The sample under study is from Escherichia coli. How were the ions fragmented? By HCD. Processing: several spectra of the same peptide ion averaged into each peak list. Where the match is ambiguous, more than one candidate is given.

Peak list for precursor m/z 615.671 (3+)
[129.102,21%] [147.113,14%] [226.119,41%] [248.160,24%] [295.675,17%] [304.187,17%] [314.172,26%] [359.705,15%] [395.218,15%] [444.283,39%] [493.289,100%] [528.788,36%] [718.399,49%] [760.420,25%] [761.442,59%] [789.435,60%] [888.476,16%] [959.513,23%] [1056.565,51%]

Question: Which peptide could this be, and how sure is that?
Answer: RPAPAPQAPAQNTTPVTK
Chance of being right: 99%

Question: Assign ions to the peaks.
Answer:
493.289 → b5
789.435 → b8
761.442 → a8
1056.565 → y10
718.399 → b7
226.119 → int(PQ)
444.283 → y4
528.788 → y10++
760.420 → y7
248.160 → y2
959.513 → y9
129.102 → y1-H2O
295.675 → b6++
888.476 → y8
359.705 → b7++
395.218 → b8++
147.113 → y1

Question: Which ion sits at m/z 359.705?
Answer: Peak at m/z 359.705, assigned b7++: the first 7 residues (RPAPAPQ), charge 2+.

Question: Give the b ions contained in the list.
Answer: b5, b6, b7 and b8.

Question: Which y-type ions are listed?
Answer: y1, y2, y4, y7, y8, y9 and y10.

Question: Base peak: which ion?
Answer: m/z 493.289 is identified as b5, representing the first 5 residues (RPAPA), charge 1+.